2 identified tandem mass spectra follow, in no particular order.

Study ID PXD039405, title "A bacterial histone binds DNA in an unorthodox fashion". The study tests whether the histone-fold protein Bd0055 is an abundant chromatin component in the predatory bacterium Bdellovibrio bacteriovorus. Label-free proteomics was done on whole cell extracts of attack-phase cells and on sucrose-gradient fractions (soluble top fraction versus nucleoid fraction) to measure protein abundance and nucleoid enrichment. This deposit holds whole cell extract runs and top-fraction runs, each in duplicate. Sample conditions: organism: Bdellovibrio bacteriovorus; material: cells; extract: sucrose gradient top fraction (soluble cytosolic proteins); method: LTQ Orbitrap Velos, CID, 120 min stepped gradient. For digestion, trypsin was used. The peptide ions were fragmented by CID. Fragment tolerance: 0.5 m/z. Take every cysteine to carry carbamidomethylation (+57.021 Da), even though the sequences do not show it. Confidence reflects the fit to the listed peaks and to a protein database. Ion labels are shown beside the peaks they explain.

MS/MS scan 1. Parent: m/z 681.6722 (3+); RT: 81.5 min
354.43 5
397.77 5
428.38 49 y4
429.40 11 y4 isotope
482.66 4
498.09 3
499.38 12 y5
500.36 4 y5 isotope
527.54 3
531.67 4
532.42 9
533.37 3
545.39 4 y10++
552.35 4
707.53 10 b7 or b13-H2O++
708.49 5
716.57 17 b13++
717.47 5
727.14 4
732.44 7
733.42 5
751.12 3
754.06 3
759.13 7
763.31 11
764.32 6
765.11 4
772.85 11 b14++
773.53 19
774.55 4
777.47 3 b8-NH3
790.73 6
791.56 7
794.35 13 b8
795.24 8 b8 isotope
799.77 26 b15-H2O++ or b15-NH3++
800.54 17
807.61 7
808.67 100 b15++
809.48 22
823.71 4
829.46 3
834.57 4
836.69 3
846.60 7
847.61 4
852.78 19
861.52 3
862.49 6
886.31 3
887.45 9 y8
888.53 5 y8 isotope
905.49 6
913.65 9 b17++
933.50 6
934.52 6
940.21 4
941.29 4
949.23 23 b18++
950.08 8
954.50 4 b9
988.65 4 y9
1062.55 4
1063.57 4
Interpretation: HVVVSNASCTTN[Deamidated]CLAPLAK
Assignment confidence: 85%
Other contenders: none in contention
PTMs: deamidation on N12; Chemical formula: C85H143N25O29S2; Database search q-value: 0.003; Protein's organism: Bdellovibrio bacteriovorus

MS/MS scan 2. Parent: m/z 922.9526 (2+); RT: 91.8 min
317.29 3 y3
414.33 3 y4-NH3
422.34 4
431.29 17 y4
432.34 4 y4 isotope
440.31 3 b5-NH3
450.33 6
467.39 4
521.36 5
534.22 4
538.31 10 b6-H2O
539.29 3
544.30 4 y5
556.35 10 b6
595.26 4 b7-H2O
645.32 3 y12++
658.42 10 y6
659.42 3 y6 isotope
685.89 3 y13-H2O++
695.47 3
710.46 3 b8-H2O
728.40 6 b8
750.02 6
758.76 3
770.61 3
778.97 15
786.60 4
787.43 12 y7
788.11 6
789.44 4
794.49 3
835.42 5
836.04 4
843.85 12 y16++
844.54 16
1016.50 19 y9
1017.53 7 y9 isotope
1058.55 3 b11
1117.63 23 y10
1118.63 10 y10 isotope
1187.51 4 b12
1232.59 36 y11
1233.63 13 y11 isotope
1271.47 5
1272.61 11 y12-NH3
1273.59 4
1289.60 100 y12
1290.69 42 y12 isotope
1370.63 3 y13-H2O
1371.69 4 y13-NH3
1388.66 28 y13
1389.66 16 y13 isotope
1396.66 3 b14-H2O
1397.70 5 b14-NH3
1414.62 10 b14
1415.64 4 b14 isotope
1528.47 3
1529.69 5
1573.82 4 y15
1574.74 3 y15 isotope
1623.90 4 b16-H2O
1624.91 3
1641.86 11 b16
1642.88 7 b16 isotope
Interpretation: ASIGQVGN[Deamidated]TDNENINLGK
Assignment confidence: 90%
Other contenders: ASIGQVGNTDN[Deamidated]ENINLGK (5%)
PTMs: deamidation on N8; Chemical formula: C75H125N23O31; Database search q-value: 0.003; Protein's organism: Bdellovibrio bacteriovorus